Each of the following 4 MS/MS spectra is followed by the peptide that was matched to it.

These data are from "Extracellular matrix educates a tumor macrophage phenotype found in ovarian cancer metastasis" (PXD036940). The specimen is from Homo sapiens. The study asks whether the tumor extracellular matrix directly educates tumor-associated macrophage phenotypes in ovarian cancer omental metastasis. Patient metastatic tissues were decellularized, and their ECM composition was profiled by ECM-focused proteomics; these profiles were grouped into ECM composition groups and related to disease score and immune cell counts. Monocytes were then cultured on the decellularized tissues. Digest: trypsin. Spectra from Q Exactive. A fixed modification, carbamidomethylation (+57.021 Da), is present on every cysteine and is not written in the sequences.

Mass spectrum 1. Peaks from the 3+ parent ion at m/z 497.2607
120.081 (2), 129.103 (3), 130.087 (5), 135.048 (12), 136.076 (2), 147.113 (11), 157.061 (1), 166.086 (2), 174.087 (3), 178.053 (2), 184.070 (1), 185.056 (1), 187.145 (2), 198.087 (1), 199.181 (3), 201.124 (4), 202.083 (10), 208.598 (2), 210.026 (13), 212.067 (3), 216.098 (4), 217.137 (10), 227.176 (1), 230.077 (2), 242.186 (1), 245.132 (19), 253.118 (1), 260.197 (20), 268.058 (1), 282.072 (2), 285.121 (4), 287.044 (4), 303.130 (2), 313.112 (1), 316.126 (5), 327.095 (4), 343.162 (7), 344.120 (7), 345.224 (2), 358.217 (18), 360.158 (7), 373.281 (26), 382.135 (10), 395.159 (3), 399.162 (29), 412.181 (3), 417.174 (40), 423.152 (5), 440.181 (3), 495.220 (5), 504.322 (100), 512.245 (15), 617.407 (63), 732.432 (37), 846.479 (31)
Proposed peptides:
1. NSNTLNNDIMLIK: 99%
Molecular formula: C62H108N18O22S | Mass error: -0.2 ppm | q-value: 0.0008 | Protein match: Serine protease 1 (PRSS1, P00760) | Residues: 100-112 | Species: Bos taurus | Order taken from the database: N1-S2, L5-N6
Peak assignments: y1-H2O at 129.103; y1-NH3 at 130.087; y1 at 147.113; a2 at 174.087; b2-H2O at 184.070; b2-NH3 at 185.056; y3^2 at 187.145; int. NT-H2O at 198.087; int. LI-CO at 199.181; b2 at 202.083; int. NT at 216.098; int. IM-CO at 217.137; int. LI at 227.176; int. ND at 230.077; y2-H2O at 242.186; int. IM at 245.132; y2 at 260.197; int. SNT-H2O at 285.121; int. SNT at 303.130; b3 at 316.126; int. NDI at 343.162; int. NND at 344.120; int. IML at 358.217; int. DIM at 360.158; y3 at 373.281; b4-H2O at 399.162; b4 at 417.174; y4 at 504.322; b5-H2O at 512.245; y5 at 617.407; y6 at 732.432; y7 at 846.479

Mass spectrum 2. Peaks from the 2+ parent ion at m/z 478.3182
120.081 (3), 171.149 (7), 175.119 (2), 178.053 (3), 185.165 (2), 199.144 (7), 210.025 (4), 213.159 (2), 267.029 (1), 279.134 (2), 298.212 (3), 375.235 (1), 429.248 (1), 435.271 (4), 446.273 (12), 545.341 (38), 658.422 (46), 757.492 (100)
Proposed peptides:
1. VVVLVATVR: 99%
Molecular formula: C44H82N12O11 | Mass error: -0.8 ppm | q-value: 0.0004 | Order taken from the database: T7-V8
Peak assignments: a2 at 171.149; y1 at 175.119; int. VL-CO at 185.165; b2 at 199.144; int. VL at 213.159; b3 at 298.212; y3 at 375.235; y4-NH3 at 429.248; y4 at 446.273; y5 at 545.341; y6 at 658.422; y7 at 757.492

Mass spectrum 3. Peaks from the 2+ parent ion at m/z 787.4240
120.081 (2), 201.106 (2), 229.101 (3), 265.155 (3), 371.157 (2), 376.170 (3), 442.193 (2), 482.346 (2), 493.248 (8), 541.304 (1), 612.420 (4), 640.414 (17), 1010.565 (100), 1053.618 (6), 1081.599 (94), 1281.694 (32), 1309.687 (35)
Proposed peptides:
1. RVIISAPSADAPMFV: 90%
Molecular formula: C71H116N18O20S | Mass error: +0.0 ppm | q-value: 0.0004 | Protein match: Glyceraldehyde-3-phosphate dehydrogenase (GAPDH, P04406) | Residues: 118-132 | Species: Homo sapiens | Order taken from the database: R1-I4, S5-A6, P7-D10, P12-M13, F14-V15
Peak assignments: immonium F at 120.081; int. PM-CO at 201.106; int. PM at 229.101; y2 at 265.155; int. PSAD at 371.157; int. PMF at 376.170; int. PSADA at 442.193; b4 at 482.346; y4 at 493.248; b11^2 at 541.304; a6 at 612.420; b6 at 640.414; b10 at 1010.565; b11 at 1081.599; a13 at 1281.694; b13 at 1309.687

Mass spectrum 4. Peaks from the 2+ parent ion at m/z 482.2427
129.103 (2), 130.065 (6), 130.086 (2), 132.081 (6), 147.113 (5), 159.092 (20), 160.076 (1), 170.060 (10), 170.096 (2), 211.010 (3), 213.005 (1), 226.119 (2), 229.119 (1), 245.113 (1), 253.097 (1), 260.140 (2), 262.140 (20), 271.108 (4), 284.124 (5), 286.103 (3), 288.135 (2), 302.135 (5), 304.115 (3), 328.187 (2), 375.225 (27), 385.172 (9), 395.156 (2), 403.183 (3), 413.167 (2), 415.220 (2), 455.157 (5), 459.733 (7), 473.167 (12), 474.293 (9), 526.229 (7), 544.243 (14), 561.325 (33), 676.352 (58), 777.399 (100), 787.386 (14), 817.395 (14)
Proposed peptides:
1. WTDSVLDK: 99%
Molecular formula: C43H66N10O15 | Mass error: -0.1 ppm | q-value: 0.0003 | Protein match: Nidogen-2 (NID2, Q14112) | Residues: 1202-1209 | Species: Homo sapiens | Order taken from the database: none
Peak assignments: y1-H2O at 129.103; y1-NH3 at 130.086; y1 at 147.113; immonium W at 159.092; int. LD at 229.119; y2-NH3 at 245.113; a2 at 260.140; y2 at 262.140; int. DSV-H2O at 284.124; int. TDS-H2O at 286.103; b2 at 288.135; int. DSV at 302.135; int. TDS at 304.115; int. VLD at 328.187; y3 at 375.225; int. TDSV at 403.183; int. DSVL at 415.220; y4 at 474.293; y5 at 561.325; y6 at 676.352; y7 at 777.399